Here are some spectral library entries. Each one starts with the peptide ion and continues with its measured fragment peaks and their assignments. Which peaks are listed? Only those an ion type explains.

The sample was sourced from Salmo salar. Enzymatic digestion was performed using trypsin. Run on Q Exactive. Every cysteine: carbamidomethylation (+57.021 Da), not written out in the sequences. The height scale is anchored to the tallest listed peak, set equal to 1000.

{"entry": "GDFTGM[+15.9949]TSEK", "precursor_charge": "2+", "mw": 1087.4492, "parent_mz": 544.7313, "mz": [173.055,258.145,363.183,403.158,464.236,604.294,668.290,705.341,769.338,852.404], "relInt": [327,261,1000,82,430,889,857,627,690,94], "label": ["b2","y2-H2O","y3","b4-H2O","y4","y6-CH4SO","y6","y7-CH4SO","y7","y8-CH4SO"]}
P(correct): 0.99

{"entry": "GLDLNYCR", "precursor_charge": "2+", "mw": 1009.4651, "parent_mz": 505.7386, "mz": [171.112,175.119,201.123,229.118,286.139,318.123,335.149,481.186,498.211,595.228,612.254,725.339,822.357,823.346,840.365], "relInt": [505,310,387,170,472,242,213,126,463,226,917,686,59,121,1000], "label": ["b2","y1","LD-CO internal","LD internal","b3","y2-NH3","y2","y3-NH3","y3","y4-NH3","y4","y5","y6-H2O","y6-NH3","y6"]}
P(correct): 0.99

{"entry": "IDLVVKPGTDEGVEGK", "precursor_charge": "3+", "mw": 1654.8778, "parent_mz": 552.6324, "mz": [201.123,204.134,213.160,228.170,229.118,302.099,315.164,328.186,333.175,342.202,371.155,427.254,485.728,489.266,494.731,500.199,550.269,558.779,618.307,763.384,891.400,970.447,988.455,1098.535,1116.550,1215.625], "relInt": [339,178,160,238,555,18,92,273,78,100,103,34,35,124,199,43,37,152,129,140,103,120,1000,18,139,43], "label": ["a2","y2","LV internal","VK internal","b2","DEG internal","y3-H2O","DLV internal","y3","b3","PGTD internal","DLVV internal","y10-H2O^2","y5","y10^2","PGTDE internal","y11-NH3^2","y11^2","y6","y15-NH3^2","y9","y10-H2O","y10","y11-H2O","y11","y12"]}
P(correct): 0.99